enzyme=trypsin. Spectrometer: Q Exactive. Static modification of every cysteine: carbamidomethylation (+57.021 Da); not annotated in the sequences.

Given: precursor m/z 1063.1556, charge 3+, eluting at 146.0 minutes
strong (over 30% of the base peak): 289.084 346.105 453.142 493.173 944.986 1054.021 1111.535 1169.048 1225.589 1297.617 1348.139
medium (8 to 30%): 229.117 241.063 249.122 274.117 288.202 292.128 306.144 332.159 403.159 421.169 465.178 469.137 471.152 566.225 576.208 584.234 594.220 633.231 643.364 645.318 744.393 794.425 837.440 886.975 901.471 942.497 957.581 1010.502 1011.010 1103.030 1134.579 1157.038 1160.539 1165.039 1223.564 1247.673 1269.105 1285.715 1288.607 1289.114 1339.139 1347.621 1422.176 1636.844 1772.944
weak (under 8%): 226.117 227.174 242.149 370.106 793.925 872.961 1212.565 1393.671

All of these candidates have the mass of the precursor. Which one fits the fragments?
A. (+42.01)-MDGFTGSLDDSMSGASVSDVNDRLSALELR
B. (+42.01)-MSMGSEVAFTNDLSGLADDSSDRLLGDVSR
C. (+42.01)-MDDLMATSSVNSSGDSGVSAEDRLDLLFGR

(+42.01)-MDGFTGSLDDSMSGASVSDVNDRLSALELR, choice A.

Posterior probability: 99%
Fragment matches:
internal LD: 229.12
internal FT: 249.12
y2: 288.20
b2: 289.08
internal GFT: 306.14
b3: 346.11
internal DGFT: 421.17
a4: 465.18
b4: 493.17
a5: 566.23
b5-H2O: 576.21
b5: 594.22
b6-H2O: 633.23
y11^2+: 643.36
y13^2+: 744.39
y14^2+: 793.93
y14^2+ iso1: 794.43
y15^2+: 837.44
y16^2+: 872.96
y17^2+: 901.47
y18^2+: 944.99
y8: 957.58
y19^2+: 1010.50
y19^2+ iso1: 1011.01
y20^2+: 1054.02
y21-NH3^2+: 1103.03
y21^2+: 1111.54
y22-NH3^2+: 1160.54
y22^2+: 1169.05
y23^2+: 1225.59
y24^2+: 1269.11
y11: 1285.72
y25-H2O^2+: 1288.61
y25-NH3^2+: 1289.11
y25^2+: 1297.62
y26-H2O^2+: 1339.14
y26^2+: 1348.14